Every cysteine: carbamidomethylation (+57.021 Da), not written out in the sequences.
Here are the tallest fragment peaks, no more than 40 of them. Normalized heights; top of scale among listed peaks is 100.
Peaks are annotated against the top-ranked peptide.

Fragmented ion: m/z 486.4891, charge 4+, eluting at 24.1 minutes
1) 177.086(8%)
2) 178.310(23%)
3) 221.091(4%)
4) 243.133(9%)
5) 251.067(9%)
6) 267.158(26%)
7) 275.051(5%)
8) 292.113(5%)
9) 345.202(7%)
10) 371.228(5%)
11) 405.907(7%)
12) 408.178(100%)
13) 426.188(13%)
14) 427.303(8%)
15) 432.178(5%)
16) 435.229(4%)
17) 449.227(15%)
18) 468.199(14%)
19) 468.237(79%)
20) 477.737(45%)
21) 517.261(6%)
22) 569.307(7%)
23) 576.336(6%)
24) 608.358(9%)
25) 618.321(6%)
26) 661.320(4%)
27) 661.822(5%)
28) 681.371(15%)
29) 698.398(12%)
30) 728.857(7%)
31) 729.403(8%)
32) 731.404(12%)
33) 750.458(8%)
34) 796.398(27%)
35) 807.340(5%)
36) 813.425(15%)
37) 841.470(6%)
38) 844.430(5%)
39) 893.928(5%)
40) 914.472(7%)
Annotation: y12^2+ 728.857; z7 807.340; c10^2+ 569.307; a3 345.202
Peptide call: QIMGGFKETKEAEDGFR - 60%; alternatively none of these - 40%
Measured neutral mass: 1941.927 Da

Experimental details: Sample organism: Homo sapiens. Sample details: material: frontal cortex; clinical group: Alzheimer disease; extract: sarkosyl-insoluble Tau fraction. The digest was prepared with trypsin. MS2 spectra: EThcD, acquired on Orbitrap Fusion Lumos.